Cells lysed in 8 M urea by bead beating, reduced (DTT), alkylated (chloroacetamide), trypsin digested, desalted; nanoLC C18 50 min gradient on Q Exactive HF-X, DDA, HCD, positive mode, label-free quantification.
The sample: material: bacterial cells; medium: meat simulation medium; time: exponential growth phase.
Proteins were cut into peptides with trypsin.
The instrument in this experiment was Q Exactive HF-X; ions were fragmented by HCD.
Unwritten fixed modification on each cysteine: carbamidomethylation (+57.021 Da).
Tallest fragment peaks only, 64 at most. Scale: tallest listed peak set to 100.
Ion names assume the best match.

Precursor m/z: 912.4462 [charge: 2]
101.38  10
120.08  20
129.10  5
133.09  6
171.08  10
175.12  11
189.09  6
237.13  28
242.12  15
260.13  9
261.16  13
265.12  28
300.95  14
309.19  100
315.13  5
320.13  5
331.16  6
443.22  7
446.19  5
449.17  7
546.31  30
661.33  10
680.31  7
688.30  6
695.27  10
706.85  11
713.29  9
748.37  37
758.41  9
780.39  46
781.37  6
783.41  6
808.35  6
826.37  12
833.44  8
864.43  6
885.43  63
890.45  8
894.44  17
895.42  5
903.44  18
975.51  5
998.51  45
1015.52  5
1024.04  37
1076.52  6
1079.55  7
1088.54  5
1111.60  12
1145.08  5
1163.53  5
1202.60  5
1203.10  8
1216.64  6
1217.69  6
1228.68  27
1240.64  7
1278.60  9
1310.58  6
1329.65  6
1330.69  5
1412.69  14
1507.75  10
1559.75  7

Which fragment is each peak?
120.08 immonium F; 175.12 y1; 237.13 a2; 265.12 b2; 320.13 internal FGD; 443.22 y8²⁺; 449.17 internal FGDE; 546.31 y5; 661.33 y6; 695.27 b6-H2O; 706.85 y13²⁺; 713.29 b6; 748.37 y7; 780.39 y14²⁺; 808.35 b7-H2O; 826.37 b7; 885.43 y8; 903.44 prec-H2O²⁺; 998.51 y9; 1076.52 b9; 1111.60 y10; 1240.64 y11; 1278.60 b11; 1412.69 y13; 1559.75 y14

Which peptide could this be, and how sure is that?
TYFGDEIIHSDGSLNR
Probability correct: 99%

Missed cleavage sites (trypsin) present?
Missed cleavages: none.

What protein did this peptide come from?
Dephospho-CoA kinase (coaE, A0AAW8R8W3, Carnobacterium divergens), residues 52 to 67.

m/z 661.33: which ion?
Ion y6 is the peak at m/z 661.33: the last 6 residues (DGSLNR), charge 1+.

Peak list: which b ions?
b2, b6, b7, b9 and b11.